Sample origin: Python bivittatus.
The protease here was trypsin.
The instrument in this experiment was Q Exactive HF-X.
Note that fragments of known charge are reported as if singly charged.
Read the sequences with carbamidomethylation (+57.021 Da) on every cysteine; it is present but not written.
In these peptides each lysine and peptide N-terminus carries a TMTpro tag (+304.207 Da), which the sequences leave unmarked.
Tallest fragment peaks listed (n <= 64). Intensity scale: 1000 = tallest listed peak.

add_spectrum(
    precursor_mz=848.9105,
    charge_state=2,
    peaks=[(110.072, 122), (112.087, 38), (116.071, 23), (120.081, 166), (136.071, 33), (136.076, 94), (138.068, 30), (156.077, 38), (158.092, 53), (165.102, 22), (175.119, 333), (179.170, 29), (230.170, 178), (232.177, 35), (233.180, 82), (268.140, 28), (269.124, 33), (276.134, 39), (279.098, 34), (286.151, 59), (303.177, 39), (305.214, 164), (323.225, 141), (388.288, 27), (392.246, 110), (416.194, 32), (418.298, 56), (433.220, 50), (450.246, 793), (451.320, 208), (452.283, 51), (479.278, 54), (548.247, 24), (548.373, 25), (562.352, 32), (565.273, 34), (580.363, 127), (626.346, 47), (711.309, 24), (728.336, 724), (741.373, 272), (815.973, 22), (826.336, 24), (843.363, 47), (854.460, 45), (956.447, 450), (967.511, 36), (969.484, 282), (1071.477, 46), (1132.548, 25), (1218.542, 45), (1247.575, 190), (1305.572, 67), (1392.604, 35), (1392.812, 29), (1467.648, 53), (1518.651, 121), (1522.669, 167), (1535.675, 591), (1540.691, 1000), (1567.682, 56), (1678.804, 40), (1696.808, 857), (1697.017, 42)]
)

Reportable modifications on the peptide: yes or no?
No, nothing to report.

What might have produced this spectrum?
SSFDLDYDFQR
Probability: 0.99

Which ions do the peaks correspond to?
112.087	imm. R-NH3
120.081	imm. F
136.076	imm. Y
158.092	y1-NH3
175.119	y1
276.134	internal-FQ
279.098	internal-DY
286.151	y2-NH3
303.177	y2
305.214	tag ion
392.246	b1
433.220	y3-NH3
450.246	y3
479.278	b2
548.247	y4-NH3
565.273	y4
626.346	b3
711.309	y5-NH3
728.336	y5
741.373	b4
826.336	y6-NH3
843.363	y6
854.460	b5
956.447	y7
969.484	b6
1071.477	y8
1132.548	b7
1218.542	y9
1247.575	b8
1305.572	y10
1696.808	parent